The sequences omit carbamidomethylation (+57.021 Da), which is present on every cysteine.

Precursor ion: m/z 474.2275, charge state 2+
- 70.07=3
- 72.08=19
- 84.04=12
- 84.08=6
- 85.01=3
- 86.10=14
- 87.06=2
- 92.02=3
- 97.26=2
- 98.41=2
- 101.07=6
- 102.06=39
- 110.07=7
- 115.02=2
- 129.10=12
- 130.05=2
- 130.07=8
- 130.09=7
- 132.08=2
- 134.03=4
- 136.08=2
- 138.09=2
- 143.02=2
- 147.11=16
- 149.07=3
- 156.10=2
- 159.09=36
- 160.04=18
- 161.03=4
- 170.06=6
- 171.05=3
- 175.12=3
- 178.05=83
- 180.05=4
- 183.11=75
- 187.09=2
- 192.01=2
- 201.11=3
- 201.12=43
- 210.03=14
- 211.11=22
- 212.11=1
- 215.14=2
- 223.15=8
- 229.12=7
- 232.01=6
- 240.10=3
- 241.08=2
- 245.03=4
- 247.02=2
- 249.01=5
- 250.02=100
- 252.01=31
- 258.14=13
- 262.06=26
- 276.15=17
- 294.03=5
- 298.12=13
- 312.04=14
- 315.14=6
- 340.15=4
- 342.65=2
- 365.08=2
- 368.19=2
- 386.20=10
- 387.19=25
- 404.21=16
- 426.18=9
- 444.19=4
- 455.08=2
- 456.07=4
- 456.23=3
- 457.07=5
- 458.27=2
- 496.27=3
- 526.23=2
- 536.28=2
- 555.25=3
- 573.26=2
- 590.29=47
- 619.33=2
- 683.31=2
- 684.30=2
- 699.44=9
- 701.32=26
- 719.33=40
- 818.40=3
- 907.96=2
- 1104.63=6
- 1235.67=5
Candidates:
- EVEWQEK - 99%
Mods: none
Chemical formula: C42H62N10O15
Cleavages seen: 6 of 6
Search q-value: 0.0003
Neutral mass: 946.440 Da
Order not fixed by the main ion series: none
Labelled peaks:
| m/z | ion |
|---|---|
| 72.08 | immonium V |
| 84.04 | immonium E-H2O |
| 84.08 | immonium K-NH3 |
| 101.07 | immonium Q |
| 102.06 | a1 |
| 129.10 | y1-H2O |
| 130.09 | y1-NH3 |
| 147.11 | y1 |
| 159.09 | immonium W |
| 201.12 | a2 |
| 211.11 | b2-H2O |
| 229.12 | b2 |
| 258.14 | y2-H2O |
| 276.15 | y2 |
| 340.15 | b3-H2O |
| 386.20 | y3-H2O |
| 387.19 | y3-NH3 |
| 404.21 | y3 |
| 426.18 | int EWQ-H2O |
| 444.19 | int EWQ |
| 526.23 | b4-H2O |
| 573.26 | y4-NH3 |
| 590.29 | y4 |
| 701.32 | y5-H2O |
| 719.33 | y5 |
| 818.40 | y6 |

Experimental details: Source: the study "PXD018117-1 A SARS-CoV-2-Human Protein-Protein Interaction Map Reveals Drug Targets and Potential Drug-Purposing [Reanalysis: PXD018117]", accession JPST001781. The digestion used trypsin. The mass spectrometer was Q Exactive Plus.